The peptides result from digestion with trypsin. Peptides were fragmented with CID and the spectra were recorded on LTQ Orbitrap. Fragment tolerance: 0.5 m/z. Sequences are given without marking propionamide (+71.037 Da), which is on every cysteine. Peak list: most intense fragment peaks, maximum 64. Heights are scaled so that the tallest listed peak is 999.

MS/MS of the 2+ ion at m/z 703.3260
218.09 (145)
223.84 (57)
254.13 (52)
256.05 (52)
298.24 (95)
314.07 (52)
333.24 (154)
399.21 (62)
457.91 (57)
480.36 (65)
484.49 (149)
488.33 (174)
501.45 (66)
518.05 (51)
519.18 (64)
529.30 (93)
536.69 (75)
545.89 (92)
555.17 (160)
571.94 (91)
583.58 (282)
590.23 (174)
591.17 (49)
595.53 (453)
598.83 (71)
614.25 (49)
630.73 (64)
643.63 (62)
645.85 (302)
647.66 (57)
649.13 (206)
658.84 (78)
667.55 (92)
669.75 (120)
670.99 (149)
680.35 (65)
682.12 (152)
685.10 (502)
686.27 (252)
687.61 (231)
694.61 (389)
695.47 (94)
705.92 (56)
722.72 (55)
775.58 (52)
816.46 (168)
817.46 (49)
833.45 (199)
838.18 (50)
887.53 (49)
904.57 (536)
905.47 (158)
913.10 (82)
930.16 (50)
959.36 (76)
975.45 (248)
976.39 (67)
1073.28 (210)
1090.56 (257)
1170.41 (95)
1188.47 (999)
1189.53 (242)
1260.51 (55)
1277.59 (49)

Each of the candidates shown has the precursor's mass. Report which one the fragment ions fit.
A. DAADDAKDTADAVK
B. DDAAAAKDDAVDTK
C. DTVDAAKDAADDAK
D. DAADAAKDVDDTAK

Candidate C.

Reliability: almost certain, 99%
Peaks accounted for:
ion	m/z
y2	218.09
b3-H2O	298.24
y3	333.24
y10^2	488.33
y5	519.18
y11^2	545.89
b6-H2O	555.17
y6	590.23
y6 M+1	591.17
y12^2	595.53
y13^2	645.85
p-H2O^2	694.61
b8	816.46
b8 M+1	817.46
y8	833.45
y9	904.57
y9 M+1	905.47
y10	975.45
y10 M+1	976.39
b11	1073.28
y11	1090.56
b12-H2O	1170.41
b12	1188.47